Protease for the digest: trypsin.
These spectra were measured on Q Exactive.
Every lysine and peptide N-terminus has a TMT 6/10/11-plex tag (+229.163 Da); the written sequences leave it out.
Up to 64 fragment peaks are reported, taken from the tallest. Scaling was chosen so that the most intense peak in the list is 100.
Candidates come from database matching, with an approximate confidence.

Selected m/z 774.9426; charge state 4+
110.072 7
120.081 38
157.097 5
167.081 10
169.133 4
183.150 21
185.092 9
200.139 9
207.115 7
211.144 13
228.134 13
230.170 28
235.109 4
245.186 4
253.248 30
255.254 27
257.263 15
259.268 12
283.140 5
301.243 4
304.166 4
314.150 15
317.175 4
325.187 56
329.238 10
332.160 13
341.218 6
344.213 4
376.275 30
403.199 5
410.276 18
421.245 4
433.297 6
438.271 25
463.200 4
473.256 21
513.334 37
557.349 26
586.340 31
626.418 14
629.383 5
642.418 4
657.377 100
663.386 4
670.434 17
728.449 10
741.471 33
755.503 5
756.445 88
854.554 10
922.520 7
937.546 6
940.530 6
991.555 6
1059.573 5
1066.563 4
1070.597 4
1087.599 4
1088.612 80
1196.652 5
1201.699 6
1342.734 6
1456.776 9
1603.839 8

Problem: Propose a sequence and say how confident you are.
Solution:
  NELAVPSFANSVPINLIPSFMLHK - 0.99

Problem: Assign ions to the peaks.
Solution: 110.072 [imm H] | 120.081 [imm F] | 157.097 [internal PS-CO] | 167.081 [internal PS-H2O] | 183.150 [internal PI-CO] | 185.092 [internal PS] | 200.139 [internal IN-CO] | 207.115 [internal SF-CO] | 211.144 [internal PI] | 228.134 [internal IN] | 230.170 [cleaved tag] | 235.109 [internal SF] | 314.150 [internal PSF-H2O] | 325.187 [internal PIN] | 332.160 [internal PSF] | 341.218 [internal INL] | 344.213 [b1] | 376.275 [y1] | 403.199 [internal PSFA] | 438.271 [internal PINL] | 463.200 [internal PSFM] | 473.256 [b2] | 513.334 [y2] | 586.340 [b3] | 626.418 [y3] | 629.383 [a4] | 657.377 [b4] | 728.449 [a5] | 756.445 [b5] | 922.520 [b7-H2O] | 940.530 [b7] | 991.555 [y6] | 1070.597 [y7-H2O] | 1087.599 [b8] | 1088.612 [y7] | 1201.699 [y8]
Another precursor seems to contribute: VFVQPHYLENFVQASFNALTEGK, 4+, precursor 774.92. Ions: 433.297 [y2] | 663.386 [y4] | 937.546 [b6] | 1342.734 [b9] | 1456.776 [b10] | 1603.839 [b11]